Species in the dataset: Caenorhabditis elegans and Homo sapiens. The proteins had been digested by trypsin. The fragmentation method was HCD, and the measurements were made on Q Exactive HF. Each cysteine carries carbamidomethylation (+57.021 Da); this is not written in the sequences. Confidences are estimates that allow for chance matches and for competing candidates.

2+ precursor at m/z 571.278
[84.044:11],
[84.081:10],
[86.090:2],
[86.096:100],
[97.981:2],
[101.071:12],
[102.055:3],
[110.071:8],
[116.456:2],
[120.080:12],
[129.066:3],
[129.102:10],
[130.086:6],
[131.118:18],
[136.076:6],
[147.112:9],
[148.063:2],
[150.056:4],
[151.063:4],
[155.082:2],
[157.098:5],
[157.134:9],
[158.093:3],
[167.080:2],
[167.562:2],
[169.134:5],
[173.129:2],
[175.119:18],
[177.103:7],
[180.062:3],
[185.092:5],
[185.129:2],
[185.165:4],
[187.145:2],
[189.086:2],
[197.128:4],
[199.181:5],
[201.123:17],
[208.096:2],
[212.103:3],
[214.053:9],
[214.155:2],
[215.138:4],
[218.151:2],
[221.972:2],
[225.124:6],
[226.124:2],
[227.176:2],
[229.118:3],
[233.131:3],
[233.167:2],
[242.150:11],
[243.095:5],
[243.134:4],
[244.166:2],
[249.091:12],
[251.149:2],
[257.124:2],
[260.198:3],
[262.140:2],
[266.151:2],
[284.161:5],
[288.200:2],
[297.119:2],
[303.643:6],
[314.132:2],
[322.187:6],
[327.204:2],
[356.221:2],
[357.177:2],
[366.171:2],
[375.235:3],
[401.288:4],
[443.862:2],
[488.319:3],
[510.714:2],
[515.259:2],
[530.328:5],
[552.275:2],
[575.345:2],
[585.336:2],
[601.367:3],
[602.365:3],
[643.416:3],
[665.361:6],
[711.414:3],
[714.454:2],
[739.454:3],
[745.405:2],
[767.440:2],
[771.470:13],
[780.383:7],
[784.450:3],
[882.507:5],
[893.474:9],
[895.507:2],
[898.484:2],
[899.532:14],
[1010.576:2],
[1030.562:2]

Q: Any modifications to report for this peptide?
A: Yes. Modification entry: oxidation on M2.

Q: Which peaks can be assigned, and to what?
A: y1 +R = 175.119, y2 +F = 322.187, y4 +TE = 552.275, y5 +L = 665.361, y6 +D = 780.383, y7 +I = 893.474, b2 +TM(ox) = 249.091, y1-NH3 = 158.093, b2-CH4SO = 185.092, imm E-H2O = 84.044, imm L/I = 86.096, imm E = 102.055, imm F = 120.080

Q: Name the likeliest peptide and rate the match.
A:
1) TM(ox)IDLTEFR, 99%
Likely interfering peptide: IQQGALELLR (2+, m/z 570.84): b2 = 242.150, y2 = 288.200, y3 = 401.288, y4 = 530.328, y5 = 643.416, y6 = 714.454, y7 = 771.470, y8 = 899.532